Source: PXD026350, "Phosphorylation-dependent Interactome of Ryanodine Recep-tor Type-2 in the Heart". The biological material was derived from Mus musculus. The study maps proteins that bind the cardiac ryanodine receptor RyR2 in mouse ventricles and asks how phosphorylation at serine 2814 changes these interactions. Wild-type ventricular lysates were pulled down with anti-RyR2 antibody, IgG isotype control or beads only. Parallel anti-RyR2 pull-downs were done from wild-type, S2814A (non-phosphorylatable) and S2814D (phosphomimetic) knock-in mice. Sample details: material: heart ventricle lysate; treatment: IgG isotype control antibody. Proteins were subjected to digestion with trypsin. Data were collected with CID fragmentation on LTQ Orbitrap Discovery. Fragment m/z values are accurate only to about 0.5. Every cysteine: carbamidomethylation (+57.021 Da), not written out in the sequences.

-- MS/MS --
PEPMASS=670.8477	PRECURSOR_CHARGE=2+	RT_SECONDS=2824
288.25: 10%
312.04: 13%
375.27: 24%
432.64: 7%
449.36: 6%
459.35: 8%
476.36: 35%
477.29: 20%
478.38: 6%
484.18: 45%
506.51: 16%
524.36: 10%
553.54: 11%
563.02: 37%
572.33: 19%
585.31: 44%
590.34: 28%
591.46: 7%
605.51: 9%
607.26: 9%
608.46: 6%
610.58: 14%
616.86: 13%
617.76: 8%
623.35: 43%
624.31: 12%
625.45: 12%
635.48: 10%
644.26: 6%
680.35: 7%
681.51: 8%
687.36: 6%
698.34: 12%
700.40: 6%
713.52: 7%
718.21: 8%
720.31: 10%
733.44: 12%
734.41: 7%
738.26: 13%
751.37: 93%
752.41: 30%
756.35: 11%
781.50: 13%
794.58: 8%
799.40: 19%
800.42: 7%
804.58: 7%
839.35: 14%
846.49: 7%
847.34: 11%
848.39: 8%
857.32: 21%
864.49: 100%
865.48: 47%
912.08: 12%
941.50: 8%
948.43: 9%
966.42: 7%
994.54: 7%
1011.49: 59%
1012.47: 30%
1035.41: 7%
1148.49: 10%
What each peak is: 288.25 y2, 375.27 y3, 476.36 y4, 623.35 y5, 751.37 y6, 864.49 y7, 1011.49 y8, 506.51 y8^2, 563.02 y9^2, 477.29 b4, 590.34 b5, 966.42 b8, 733.44 y6-H2O, 846.49 y7-H2O, 994.54 y8-NH3, 572.33 b5-H2O, 700.40 b6-H2O, 847.34 b7-H2O, 948.43 b8-H2O, 1035.41 b9-H2O, 449.36 a4, 459.35 b4-H2O or y4-NH3, 478.38 b4 iso1, 591.46 b5 iso1, 624.31 y5 iso1, 752.41 y6 iso1, 1012.47 y8 iso1
Candidate sequences:
- N[Deamidated]TLFLQM[Oxidation]TSLR [0.75]
- N[Deamidated]TLFLQM[Oxidation]TSIR [0.20]
Leucine and isoleucine cannot be told apart here.
Precursor neutral mass: 1339.681 Da